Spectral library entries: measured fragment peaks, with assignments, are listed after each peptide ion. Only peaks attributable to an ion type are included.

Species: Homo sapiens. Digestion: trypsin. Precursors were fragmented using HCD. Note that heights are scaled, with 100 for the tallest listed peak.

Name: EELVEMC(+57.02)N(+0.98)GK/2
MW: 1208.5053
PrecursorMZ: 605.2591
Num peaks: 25
84.045 22 imm(E-H2O)
84.081 26 imm(K-NH3)
86.097 100 imm(L/I)
102.055 26 a1+
129.102 32 y1-H2O+
133.043 9 imm(C(cam))
147.112 15 y1+
185.164 21 internal LV-CO
204.134 39 y2+
213.159 11 internal LV
229.117 16 internal VE
231.097 39 a2+
241.081 30 b2-H2O+
259.092 59 b2+
276.063 9 internal C(+57.02)N(+0.98)
319.160 36 y3+
354.165 40 b3-H2O+
372.175 20 b3+
453.233 12 b4-H2O+
479.191 24 y4+
610.231 42 y5+
721.263 22 y6-H2O+
739.273 70 y6+
838.341 38 y7+
951.431 21 y8+
How sure: 0.99

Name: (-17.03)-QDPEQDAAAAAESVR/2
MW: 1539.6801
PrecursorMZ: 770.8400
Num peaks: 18
175.119 56 y1+
199.107 20 internal PE-CO
227.102 44 internal PE
324.118 26 b3+
355.161 41 internal PEQ
361.219 31 y3+
453.163 33 b4+
470.186 55 internal DPEQ
490.259 22 y4+
561.300 55 y5+
632.336 65 y6+
696.243 60 b6+
703.372 100 y7+
767.278 24 b7+
774.413 78 y8+
845.446 63 y9+
960.475 67 y10+
1088.535 20 y11+
How sure: 0.99